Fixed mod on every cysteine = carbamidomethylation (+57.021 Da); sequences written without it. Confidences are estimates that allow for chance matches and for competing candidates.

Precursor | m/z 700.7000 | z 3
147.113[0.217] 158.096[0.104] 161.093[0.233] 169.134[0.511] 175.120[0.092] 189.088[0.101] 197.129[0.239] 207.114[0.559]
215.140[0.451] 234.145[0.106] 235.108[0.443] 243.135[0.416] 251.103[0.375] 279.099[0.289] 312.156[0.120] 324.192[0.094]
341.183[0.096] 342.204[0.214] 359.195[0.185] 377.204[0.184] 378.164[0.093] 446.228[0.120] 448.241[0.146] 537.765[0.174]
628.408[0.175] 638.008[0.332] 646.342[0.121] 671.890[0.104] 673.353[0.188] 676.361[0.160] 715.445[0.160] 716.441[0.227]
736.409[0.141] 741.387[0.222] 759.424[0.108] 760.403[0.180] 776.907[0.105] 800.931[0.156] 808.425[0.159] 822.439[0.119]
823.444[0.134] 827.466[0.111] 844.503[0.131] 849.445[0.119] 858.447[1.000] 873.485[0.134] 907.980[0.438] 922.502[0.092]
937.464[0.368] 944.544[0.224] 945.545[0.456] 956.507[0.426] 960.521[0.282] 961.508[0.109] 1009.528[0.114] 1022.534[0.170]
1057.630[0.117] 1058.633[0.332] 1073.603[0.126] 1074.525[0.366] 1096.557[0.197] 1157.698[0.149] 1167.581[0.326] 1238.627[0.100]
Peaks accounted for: 147.11 y1 +K | 377.20 y3 +TE | 448.24 y4 +A | 671.89 y12++ | 736.41 y13++ +E | 800.93 y14++ +E | 858.45 y15++ +D | 907.98 y16++ +V | 956.51 y17++ +P | 638.01 y17+++ | 189.09 b2 +TS | 359.20 y3-H2O | 849.45 y15-H2O++ | 161.09 a2 | 312.16 internal PVD
Peptide: TSPVDEEALREQLALATEK
Match confidence: very high
Other candidates: none in contention
PTMs: none | Elemental formula: C89H150N24O34 | Calculated mass: 2099.0746 Da | Intensity explained: 27% | Bond coverage: 9 of 18 | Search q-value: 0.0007 | Observed mass: 2099.078 Da
Probable second peptide in the scan: YAASSYLSLSPDK, 2+, precursor 701.35. Ions: 235.11 b2 | 446.23 y4 | 646.34 y6 | 759.42 y7 | 1009.53 y9 | 1096.56 y10 | 1238.63 y12

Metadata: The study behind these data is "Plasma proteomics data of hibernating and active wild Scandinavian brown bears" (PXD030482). Sample origin: Ursus arctos arctos. Experimental condition: material: blood plasma (EDTA); extract: 50K MWCO filter permeate. The digest was prepared with trypsin. Mass spectrometer: Q Exactive HF. Fragmentation method: HCD.